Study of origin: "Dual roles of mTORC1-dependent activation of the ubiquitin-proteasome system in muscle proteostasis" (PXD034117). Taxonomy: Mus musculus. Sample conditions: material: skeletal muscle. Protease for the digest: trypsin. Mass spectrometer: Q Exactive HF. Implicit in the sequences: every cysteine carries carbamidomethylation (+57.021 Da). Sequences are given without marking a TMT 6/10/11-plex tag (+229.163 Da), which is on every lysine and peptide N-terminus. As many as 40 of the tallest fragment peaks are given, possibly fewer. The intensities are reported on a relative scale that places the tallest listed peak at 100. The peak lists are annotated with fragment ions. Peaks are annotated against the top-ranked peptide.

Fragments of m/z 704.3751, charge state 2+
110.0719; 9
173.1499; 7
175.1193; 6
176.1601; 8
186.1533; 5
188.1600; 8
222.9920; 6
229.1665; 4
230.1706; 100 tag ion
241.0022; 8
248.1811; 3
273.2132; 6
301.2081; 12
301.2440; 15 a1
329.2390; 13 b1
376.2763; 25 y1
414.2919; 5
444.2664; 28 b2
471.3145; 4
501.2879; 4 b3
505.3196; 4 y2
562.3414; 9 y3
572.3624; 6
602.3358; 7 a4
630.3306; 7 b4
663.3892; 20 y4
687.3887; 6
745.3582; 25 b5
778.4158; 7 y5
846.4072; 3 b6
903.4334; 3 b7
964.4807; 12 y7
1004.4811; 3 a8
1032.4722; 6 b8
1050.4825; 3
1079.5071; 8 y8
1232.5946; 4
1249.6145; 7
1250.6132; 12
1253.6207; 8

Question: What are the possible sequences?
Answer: {"VDGEDTGEK": "almost certain"}

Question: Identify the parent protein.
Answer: Probable leucine--tRNA ligase, mitochondrial (Lars2, Q8VDC0), residues 286 to 294.